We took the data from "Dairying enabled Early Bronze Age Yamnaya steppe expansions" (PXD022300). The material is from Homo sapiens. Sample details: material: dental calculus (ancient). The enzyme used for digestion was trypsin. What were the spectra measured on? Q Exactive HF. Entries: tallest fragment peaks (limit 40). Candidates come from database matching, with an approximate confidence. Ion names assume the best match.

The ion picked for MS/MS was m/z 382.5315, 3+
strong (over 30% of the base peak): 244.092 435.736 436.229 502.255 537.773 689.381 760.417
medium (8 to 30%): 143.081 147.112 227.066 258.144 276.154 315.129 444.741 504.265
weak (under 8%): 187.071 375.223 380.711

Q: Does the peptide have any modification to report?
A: None to report.

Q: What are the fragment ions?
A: 147.112 y1, 276.154 y2, 375.223 y3, 504.265 y4, 689.381 y6, 760.417 y7, 380.711 y7(2+), 444.741 y8(2+), 502.255 y9(2+), 537.773 y10(2+), 143.081 b2, 258.144 y2-18, 435.736 y8-18(2+), 436.229 y8-17(2+), 187.071 AD internal, 244.092 DQ internal, 315.129 ADQ internal

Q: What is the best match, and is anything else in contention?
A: AADQAGKEVEK
Estimated confidence: very strong, 99%